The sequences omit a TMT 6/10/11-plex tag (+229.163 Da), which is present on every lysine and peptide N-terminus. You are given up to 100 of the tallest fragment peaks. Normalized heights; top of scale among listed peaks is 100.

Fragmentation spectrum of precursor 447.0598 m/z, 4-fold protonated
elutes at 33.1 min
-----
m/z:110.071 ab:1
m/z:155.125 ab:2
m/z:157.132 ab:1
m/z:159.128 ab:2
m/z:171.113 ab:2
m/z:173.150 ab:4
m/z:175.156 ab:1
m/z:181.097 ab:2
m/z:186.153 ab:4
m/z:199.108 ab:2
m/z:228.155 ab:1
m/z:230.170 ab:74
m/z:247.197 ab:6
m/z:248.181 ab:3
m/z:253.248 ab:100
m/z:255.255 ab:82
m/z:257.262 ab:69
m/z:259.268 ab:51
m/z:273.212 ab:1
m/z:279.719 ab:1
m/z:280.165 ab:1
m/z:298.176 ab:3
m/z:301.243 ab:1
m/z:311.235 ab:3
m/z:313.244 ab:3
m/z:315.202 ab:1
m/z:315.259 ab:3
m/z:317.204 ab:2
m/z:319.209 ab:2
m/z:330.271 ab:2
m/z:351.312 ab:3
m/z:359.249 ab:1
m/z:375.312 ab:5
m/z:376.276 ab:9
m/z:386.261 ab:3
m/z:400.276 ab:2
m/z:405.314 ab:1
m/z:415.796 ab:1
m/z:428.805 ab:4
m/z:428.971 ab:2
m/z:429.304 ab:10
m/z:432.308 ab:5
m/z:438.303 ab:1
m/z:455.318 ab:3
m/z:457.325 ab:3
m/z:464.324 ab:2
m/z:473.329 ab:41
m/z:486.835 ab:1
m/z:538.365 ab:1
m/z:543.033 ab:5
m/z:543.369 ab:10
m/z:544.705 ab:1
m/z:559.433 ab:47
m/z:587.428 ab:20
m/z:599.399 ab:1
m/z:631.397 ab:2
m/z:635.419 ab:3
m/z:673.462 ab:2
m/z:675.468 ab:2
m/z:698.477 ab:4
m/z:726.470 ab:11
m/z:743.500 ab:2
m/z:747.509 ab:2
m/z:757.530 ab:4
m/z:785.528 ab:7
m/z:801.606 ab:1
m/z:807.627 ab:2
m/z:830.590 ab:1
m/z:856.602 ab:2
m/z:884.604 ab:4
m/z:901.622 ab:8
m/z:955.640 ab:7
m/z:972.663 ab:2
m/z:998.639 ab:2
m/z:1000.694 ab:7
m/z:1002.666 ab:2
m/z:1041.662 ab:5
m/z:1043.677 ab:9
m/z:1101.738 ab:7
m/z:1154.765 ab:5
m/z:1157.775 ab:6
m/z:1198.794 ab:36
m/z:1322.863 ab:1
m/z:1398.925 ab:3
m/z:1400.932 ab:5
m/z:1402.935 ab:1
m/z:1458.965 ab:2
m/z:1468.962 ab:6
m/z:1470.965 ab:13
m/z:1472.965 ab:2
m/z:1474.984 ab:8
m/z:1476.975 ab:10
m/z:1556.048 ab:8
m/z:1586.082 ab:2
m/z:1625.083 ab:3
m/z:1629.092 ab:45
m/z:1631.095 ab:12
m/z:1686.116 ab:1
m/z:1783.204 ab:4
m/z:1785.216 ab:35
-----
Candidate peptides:
#1 KPTVAKPK (confident, 98%)
Formula: C72[13C]16H153N15[15N]4O18 | Error: +2.3 ppm | Bonds covered: 7 of 7 | Observed mass: 1784.210 Da
Matched peaks: 230.170 -> whole tag, 559.433 -> a1, 473.329 -> y2, 1198.794 -> y7, 1785.216 -> p, 587.428 -> b1, 726.470 -> int(PTVAK), 376.276 -> y1, 901.622 -> y4, 1101.738 -> y6, 785.528 -> b3, 955.640 -> b5, 1000.694 -> y5, 757.530 -> a3, 884.604 -> b4, 455.318 -> y2-H2O, 298.176 -> int(PTV), 400.276 -> y7^3+, 856.602 -> a4, 438.303 -> b6^3+, 280.165 -> int(PTV-H2O), 830.590 -> y3, 415.796 -> y3^2+, 359.249 -> y1-NH3

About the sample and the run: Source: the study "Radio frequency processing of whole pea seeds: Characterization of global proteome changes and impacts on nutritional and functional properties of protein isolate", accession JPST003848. Organism of origin: Lathyrus oleraceus subsp. oleraceus. Sample details: material: seed protein isolate. The peptides result from digestion with trypsin. Measured on Q Exactive.